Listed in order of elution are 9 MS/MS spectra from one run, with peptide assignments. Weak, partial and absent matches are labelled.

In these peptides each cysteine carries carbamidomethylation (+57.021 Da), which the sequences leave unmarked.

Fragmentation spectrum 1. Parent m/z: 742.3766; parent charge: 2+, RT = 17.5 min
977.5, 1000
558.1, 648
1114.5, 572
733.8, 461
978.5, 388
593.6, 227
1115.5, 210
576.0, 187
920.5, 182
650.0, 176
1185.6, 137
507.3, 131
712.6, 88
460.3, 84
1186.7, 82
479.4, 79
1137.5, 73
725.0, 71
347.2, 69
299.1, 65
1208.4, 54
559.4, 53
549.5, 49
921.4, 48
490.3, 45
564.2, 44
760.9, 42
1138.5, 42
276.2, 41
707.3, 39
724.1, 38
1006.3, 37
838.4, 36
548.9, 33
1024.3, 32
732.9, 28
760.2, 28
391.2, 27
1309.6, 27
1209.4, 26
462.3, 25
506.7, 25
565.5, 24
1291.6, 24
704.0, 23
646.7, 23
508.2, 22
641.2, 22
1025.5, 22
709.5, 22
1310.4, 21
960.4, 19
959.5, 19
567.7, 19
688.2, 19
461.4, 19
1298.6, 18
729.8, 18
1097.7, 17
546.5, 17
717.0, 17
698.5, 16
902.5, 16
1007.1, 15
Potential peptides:
1) ANIAHGCNSVIATR: 0.70
2) ANIAHGCNSVLATR: 0.25
Labelled peaks for the first candidate:
ion	m/z
y2	276.2
b3	299.1
y3	347.2
y4	460.3
y4 13C	461.4
a5	479.4
b5-NH3	490.3
b5	507.3
b5 13C	508.2
y10 2+	558.1
y5	559.4
b6	564.2
y11 2+	593.6
y12 2+	650.0
b7-NH3	707.3
parent-H2O 2+	733.8
b8	838.4
y8	920.5
y8 13C	921.4
y9-H2O	959.5
y9	977.5
y9 13C	978.5
b10	1024.3
y10	1114.5
y10 13C	1115.5
b11	1137.5
b11 13C	1138.5
y11	1185.6
y11 13C	1186.7
b13-H2O	1291.6
b13	1309.6
b13 13C	1310.4

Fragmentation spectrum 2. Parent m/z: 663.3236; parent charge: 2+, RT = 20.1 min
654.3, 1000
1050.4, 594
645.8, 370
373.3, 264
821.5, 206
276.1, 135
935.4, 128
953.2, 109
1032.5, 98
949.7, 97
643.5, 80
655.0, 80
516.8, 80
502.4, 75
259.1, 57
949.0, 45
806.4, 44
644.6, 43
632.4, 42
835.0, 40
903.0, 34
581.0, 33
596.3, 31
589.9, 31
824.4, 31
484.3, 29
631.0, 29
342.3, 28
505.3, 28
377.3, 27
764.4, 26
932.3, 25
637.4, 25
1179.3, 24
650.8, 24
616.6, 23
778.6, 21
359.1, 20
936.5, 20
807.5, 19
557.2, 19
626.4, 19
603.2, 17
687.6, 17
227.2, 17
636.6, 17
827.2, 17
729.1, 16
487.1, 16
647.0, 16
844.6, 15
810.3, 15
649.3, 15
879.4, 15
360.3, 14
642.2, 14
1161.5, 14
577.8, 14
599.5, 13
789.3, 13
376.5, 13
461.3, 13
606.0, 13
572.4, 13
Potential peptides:
1) FQTQGVYEPEK: 0.99
Molecular formula: C60H88N14O20 | Bond coverage: 7 of 10 | Order not fixed by the main ion series: Q2-T3, V6-Y7, P9-E10
Labelled peaks:
ion	m/z
y2 or b2	276.1
y3	373.3
b3	377.3
y4-H2O	484.3
y4	502.4
b4	505.3
y10 2+	589.9
b6-H2O	643.5
b6-H2O 13C	644.6
parent-H2O 2+	654.3
y6	764.4
b7-H2O	806.4
b7-H2O 13C	807.5
y7	821.5
b7	824.4
y8-NH3	932.3
b8-H2O	935.4
y8	949.7
b8	953.2
b9-H2O or y9-H2O	1032.5
y9 or b9	1050.4
b10	1179.3

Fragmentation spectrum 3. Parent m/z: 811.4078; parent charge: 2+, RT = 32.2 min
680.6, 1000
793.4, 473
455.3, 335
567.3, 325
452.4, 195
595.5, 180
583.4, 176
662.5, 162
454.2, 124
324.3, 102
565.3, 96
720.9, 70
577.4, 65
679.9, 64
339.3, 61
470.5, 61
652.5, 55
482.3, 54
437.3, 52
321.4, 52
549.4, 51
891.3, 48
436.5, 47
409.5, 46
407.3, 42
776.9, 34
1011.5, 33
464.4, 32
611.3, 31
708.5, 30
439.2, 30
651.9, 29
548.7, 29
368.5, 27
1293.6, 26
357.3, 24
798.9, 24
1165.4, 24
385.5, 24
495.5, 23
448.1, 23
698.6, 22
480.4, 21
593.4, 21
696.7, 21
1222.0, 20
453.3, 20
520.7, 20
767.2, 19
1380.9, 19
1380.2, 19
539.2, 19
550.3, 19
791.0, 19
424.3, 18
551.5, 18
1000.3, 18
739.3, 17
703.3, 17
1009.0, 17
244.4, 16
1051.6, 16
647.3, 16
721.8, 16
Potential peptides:
1) KIPGVVCEQPGGAFY: 0.80
Labelled peaks:
ion	m/z
b3-H2O	321.4
b3	339.3
y4-H2O	439.2
b5	495.5
b6-NH3	577.4
b11 2+	583.4
y6-H2O	593.4
y6	611.3
b9	1011.5
b11	1165.4
b13	1293.6

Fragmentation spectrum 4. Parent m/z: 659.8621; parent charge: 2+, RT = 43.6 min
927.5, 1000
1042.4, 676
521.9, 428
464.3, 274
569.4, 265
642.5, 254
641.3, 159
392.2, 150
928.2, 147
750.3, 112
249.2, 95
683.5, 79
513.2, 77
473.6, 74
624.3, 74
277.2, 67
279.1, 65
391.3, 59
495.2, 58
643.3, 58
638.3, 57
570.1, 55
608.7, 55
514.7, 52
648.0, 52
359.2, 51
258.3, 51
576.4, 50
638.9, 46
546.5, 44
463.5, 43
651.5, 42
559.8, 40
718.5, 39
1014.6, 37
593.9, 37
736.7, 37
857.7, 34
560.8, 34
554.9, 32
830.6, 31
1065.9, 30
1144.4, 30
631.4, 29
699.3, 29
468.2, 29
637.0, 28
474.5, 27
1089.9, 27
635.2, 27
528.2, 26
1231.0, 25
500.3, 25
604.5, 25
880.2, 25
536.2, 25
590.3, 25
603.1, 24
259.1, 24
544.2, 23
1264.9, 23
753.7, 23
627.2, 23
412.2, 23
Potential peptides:
1) LYDPFNPAILR: 0.99
Molecular formula: C63H95N15O16 | Bond coverage: 4 of 10 | Order not fixed by the main ion series: L1-Y2, P4-F5, P7-R11
Labelled peaks:
ion	m/z
a2	249.2
b2	277.2
b3	392.2
y8 2+	464.3
y9 2+	521.9
y5	569.4
y6	683.5
b6	750.3
y8	927.5
y9	1042.4

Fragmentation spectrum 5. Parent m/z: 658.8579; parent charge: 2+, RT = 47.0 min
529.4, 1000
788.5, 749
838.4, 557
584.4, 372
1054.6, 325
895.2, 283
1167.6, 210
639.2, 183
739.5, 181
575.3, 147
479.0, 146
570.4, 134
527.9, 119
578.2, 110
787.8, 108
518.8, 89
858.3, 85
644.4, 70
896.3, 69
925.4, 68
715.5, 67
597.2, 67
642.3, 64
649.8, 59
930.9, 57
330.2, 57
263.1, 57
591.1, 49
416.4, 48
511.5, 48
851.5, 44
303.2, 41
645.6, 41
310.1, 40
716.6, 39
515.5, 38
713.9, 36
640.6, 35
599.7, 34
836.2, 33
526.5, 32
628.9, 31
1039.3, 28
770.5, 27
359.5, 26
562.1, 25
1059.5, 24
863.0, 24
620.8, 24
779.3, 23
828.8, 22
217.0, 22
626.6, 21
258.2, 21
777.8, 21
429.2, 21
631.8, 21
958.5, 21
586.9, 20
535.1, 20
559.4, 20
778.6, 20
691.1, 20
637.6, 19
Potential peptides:
1) KETGLPIVSELM: 0.99
Molecular formula: C58H101N13O19S | Bond coverage: 8 of 11 | Order not fixed by the main ion series: K1-E2, G4-L5, P6-I7
Labelled peaks:
ion	m/z
b2	258.2
y2	263.1
y4	479.0
b10-H2O 2+	518.8
b10 2+	527.9
b5	529.4
b11-H2O 2+	575.3
y5	578.2
b11 2+	584.4
b7	739.5
y7-H2O	770.5
y7	788.5
b8	838.4
b9	925.4
y9	958.5
b10	1054.6
y10	1059.5
b11	1167.6

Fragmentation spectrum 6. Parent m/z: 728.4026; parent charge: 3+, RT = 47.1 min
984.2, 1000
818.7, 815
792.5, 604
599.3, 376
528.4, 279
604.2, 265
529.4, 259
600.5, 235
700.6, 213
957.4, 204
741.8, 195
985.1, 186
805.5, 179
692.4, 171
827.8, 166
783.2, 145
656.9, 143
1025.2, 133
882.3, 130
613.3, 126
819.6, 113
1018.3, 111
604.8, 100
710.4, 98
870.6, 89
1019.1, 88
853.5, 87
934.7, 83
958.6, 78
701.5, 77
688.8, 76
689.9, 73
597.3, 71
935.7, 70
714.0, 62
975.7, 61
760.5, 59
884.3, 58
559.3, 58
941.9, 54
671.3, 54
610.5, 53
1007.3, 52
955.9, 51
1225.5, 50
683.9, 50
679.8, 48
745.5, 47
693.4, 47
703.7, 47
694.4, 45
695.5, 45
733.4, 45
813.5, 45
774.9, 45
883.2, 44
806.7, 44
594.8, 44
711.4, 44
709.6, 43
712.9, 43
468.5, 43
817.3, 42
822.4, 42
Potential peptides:
1) AVVNENIITATVSGITAPN[Deamidated]GIK: 0.75
2) AVVNENIITATVSGITAPNGIK as its M+1 isotope: 0.15
Labelled peaks for the first candidate:
ion	m/z
a6	599.3
b12 2+	613.3
b13 2+ or y14-H2O 2+	656.9
b15 2+	741.8
b16 2+	792.5
b17 2+ or y17-NH3 2+	827.8
b8	853.5
y19 2+	957.4
y20 2+	1007.3

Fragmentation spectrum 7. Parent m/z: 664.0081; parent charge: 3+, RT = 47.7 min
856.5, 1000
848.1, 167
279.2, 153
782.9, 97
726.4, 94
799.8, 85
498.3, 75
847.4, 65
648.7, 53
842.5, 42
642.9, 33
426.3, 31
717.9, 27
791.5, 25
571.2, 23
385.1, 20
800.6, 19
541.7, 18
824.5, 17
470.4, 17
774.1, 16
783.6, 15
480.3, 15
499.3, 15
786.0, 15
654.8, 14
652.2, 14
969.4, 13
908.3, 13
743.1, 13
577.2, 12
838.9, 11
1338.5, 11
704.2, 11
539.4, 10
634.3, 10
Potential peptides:
1) IGGEFGITHGLANAILM[Oxidation]PY: 0.90
Molecular formula: C91H140N22O26S | Bond coverage: 3 of 18 | Order not fixed by the main ion series: I1-I15, P18-Y19
Labelled peaks:
ion	m/z
y2	279.2
y3	426.3
b15 2+	726.4
b16 2+	782.9
b17-H2O 2+	847.4
b17 2+	856.5

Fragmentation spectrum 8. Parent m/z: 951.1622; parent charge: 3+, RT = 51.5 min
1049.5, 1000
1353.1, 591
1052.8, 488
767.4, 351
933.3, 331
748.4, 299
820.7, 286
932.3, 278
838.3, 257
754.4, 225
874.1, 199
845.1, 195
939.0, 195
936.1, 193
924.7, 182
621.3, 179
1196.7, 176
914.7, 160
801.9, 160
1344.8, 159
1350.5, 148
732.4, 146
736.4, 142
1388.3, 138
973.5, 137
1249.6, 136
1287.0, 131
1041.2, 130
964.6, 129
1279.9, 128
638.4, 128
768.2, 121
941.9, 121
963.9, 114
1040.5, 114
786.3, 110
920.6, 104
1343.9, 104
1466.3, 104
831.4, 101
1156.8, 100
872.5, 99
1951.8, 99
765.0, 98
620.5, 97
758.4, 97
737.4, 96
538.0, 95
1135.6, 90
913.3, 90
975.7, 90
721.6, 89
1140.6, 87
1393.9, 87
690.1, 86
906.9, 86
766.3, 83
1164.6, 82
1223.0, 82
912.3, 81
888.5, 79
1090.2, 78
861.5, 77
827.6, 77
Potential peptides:
1) VNSPAADVPLPDLVITCNNICNTLLK: 0.90
Molecular formula: C123H207N33O40S2 | Bond coverage: 10 of 25 | Order not fixed by the main ion series: V1-A6, D7-V8, P9-D12, L13-V14, C17-N18, C21-L25
Labelled peaks:
ion	m/z
y12 2+	732.4
b8-H2O	736.4
y6	748.4
b8	754.4
b16 2+	801.9
y14 2+	838.3
y7	861.5
b18 2+	939.0
y18 2+	1049.5
b20 2+	1052.8
y19-H2O 2+	1090.2
y20 2+	1156.8
y10	1249.6
y11	1350.5
b25 2+	1353.1

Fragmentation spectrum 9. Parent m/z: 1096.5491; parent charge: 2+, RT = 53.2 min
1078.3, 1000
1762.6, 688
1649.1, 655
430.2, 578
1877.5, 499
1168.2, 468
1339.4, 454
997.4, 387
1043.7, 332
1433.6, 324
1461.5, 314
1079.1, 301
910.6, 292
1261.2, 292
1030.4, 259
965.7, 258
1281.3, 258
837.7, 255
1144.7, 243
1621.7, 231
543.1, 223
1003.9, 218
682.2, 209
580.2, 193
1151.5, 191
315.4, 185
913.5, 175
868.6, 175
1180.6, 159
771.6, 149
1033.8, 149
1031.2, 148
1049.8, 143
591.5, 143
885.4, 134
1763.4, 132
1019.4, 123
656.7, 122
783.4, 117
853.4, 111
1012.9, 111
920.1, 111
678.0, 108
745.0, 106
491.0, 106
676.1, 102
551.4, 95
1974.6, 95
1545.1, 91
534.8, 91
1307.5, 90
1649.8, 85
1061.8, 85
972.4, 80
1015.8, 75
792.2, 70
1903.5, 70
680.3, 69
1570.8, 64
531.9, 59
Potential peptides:
1) NALTEEYVEMVEAGILDPAK: 0.99
Molecular formula: C96H154N22O34S | Bond coverage: 8 of 19 | Order not fixed by the main ion series: N1-A2, L3-V8, E9-M10, E12-I15, A19-K20
Labelled peaks:
ion	m/z
y4	430.2
y5	543.1
y9	913.5
b8	920.1
y18 2+	1003.9
y19-H2O 2+	1030.4
b10	1180.6
b13-H2O	1461.5
a15	1621.7
b15	1649.8
b16	1762.6
b16 13C	1763.4
b17	1877.5
b18	1974.6

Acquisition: Species in the dataset: Acetobacterium wieringae and Anaerotignum neopropionicum DSM 3847. Conditions of this sample: strain: Acetobacterium wieringae strain JM + Anaerotignum neopropionicum DSM 3847; material: cell pellet; treatment: carbon monoxide with 20 mM acetate; medium: basal medium with 1 mM formate, 0.1 g/L yeast extract, 20 mM acetate, CO/N2/CO2 (50:30:20) headspace; time: day 15; extract: SDS lysate, in-gel trypsin digest; fraction: gel slice 1. Digested with trypsin. The peptide ions were fragmented by CID; the mass spectrometer was LTQ Orbitrap. Fragment masses are of low resolution, good to about 0.5 m/z.